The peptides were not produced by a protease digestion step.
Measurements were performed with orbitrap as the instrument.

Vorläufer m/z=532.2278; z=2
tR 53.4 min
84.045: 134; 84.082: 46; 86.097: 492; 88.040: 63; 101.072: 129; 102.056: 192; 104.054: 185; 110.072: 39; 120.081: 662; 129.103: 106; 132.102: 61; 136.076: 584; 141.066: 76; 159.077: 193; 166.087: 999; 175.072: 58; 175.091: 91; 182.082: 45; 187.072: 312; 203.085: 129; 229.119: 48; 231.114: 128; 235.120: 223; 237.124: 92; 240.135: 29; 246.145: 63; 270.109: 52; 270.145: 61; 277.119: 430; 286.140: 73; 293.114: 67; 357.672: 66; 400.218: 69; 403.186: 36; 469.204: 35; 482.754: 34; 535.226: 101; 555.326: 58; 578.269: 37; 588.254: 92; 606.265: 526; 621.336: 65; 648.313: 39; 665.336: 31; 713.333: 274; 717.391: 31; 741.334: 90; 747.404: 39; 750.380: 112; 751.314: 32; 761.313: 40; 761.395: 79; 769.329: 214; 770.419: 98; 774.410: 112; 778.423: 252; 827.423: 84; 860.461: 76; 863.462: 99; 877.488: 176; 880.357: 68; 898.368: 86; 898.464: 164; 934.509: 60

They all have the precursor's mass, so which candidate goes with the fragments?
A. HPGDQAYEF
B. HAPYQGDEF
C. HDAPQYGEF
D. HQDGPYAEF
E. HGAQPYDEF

A fits best. Matched ions (b and y): 6 for A, 3 for B, 3 for C, 4 for D and 3 for E.

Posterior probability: 99%
Ion assignments: y1 (166.09), b2 (235.12), b5 (535.23), b6 (606.27), b7 (769.33), b8 (898.37), y2-H2O (277.12), b6-H2O (588.25), b7-H2O (751.31), b8-H2O (880.36), a6 (578.27), a7 (741.33), internal PGD (270.11), internal YE (293.11), internal PGDQA (469.20), immonium E-H2O (84.05), immonium D (88.04), immonium Q (101.07), immonium E (102.06), immonium H (110.07), immonium F (120.08), immonium Y (136.08)
Probable second peptide in the scan: GEVLRTNQF, 2+, precursor 532.28. Ions: b2 (187.07), b3 (286.14), b5 (555.33), y5 (665.34), b7 (770.42), y6 (778.42), y7 (877.49)